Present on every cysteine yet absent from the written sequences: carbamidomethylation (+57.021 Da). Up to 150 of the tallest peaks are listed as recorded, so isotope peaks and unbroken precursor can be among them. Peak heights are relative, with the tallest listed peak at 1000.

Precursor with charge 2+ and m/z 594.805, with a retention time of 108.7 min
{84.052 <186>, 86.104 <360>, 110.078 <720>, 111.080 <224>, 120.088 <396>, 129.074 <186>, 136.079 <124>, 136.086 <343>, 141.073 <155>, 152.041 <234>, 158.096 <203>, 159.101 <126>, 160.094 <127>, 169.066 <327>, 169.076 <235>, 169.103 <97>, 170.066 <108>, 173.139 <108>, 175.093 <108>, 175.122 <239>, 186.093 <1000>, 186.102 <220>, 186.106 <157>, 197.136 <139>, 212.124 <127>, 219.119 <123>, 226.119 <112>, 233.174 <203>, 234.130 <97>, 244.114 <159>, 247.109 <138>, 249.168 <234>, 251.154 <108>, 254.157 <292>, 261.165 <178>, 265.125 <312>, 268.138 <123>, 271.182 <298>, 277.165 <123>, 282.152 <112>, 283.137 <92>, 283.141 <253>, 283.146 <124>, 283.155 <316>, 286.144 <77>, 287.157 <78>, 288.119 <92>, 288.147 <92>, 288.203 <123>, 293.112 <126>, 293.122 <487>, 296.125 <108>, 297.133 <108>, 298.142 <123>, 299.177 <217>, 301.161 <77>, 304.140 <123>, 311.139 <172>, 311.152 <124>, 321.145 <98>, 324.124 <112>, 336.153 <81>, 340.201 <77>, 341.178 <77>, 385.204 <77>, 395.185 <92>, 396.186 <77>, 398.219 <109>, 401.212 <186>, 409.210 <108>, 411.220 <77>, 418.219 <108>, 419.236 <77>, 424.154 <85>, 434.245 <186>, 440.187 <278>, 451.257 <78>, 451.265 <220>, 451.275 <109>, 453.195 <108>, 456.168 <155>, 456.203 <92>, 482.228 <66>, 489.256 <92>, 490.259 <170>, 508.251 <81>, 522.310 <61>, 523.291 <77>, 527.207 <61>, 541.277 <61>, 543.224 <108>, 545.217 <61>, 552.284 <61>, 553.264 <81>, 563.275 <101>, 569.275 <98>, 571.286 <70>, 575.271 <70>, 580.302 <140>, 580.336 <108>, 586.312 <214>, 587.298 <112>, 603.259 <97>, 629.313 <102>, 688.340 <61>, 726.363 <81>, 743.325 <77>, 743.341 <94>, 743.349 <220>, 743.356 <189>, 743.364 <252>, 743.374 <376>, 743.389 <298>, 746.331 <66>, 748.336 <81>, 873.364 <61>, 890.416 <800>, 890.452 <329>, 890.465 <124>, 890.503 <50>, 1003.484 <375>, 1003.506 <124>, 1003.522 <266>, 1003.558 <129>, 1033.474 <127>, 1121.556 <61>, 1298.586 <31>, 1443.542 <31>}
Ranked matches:
  GQLFYEYLR	secure
PTMs: none | Calculated monoisotopic mass: 1187.5975 Da | Bonds covered: 7 of 8 | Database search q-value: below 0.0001 | Measured neutral mass: 1187.595 Da
Fragment annotation: 186.09: b2, 743.37: y5, 890.45: y6, 169.07: b2-NH3, 271.18: a3, 440.19: internal-FYE, 1003.52: y7, 175.12: y1, 451.27: y3, 299.18: b3, 586.31: precursor-NH3++, 158.10: a2, 434.25: y3-NH3, 580.30: y4, 136.08: Y immonium, 288.20: y2, 282.15: b3-NH3, 170.07: b2-NH3 M+1, 563.28: y4-NH3, 726.36: y5-NH3, 553.26: internal-LFYE, 552.28: internal-QLFY

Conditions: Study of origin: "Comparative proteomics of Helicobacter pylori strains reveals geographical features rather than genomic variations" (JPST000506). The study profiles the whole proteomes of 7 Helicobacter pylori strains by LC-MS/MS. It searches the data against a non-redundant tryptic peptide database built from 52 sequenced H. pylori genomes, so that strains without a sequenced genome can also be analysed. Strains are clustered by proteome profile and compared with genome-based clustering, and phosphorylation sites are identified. Conditions of this sample: organism: Helicobacter pylori. The proteins underwent trypsin digestion.